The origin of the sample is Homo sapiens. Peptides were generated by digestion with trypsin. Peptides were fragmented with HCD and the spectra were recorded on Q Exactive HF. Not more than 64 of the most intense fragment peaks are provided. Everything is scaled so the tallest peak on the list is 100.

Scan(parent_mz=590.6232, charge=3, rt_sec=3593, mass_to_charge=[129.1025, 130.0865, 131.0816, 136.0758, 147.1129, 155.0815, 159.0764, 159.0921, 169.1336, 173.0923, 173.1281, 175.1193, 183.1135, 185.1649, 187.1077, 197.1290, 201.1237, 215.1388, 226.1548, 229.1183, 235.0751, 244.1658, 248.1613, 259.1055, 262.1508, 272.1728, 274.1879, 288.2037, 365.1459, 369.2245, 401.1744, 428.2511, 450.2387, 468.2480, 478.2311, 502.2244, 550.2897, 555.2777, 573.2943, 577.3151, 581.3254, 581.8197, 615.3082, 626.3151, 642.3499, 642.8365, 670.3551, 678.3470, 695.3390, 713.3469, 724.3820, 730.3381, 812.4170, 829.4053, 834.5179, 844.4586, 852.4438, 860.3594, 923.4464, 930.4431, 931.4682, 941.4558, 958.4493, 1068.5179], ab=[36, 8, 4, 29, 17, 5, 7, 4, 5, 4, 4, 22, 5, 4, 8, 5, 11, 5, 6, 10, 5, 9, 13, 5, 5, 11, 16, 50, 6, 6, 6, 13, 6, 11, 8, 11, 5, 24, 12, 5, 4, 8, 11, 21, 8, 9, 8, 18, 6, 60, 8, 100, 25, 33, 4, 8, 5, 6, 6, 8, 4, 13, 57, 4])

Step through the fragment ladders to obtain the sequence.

The neutral mass is 1768.848 Da for the 3+ precursor at m/z 590.6232.

y series | from C-terminus | start H2O + H+ (19.018):
y1 147.1129: +128.0951 = K
y2 248.1613: +101.0484 = T
y4 468.2480: +220.0867 = a gap (could be G + Y, in either order)
y5 555.2777: +87.0297 = S
y6 626.3151: +71.0374 = A
y7 713.3469: +87.0318 = S
y8 812.4170: +99.0701 = V
y9 941.4558: +129.0388 = E
What remains between the final y ion and the whole peptide (MH+)? 828.40 = an unread stretch

Start at 1.007 (a proton) and follow the b series from the N-terminus:
b 401.1744: +400.1671 = an unread stretch
b 502.2244: +101.0500 = T
b 615.3082: +113.0838 = L/I
b 730.3381: +115.0299 = D
b 829.4053: +99.0672 = V
b 958.4493: +129.0440 = E

Reading, N- to C-terminus: <400.1671>TLDVEVSAS<220.0867>TK (unresolved stretches are given as masses). Any L could be I.

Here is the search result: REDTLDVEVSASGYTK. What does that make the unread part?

RED accounts for the 400.1671 gap (calc. 400.171).
GY accounts for the 220.0867 gap (calc. 220.085).
The peptide's calculated mass is 1768.848 Da.

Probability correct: 0.99
Peak labels: 147.1129 [y1]; 248.1613 [y2]; 468.2480 [y4]; 555.2777 [y5]; 626.3151 [y6]; 713.3469 [y7]; 812.4170 [y8]; 941.4558 [y9]; 401.1744 [b3]; 502.2244 [b4]; 615.3082 [b5]; 730.3381 [b6]; 829.4053 [b7]; 958.4493 [b8]; 129.1025 [y1-H2O]; 130.0865 [y1-NH3]; 450.2387 [y4-H2O]; 695.3390 [y7-H2O]; 923.4464 [y9-H2O]; 131.0816 [int. SA-CO]; 159.0764 [int. SA]; 187.1077 [int. VS]; 197.1290 [int. TL-H2O]; 201.1237 [int. LD-CO]; 215.1388 [int. TL]; 229.1183 [int. LD]; 136.0758 [imm(Y)]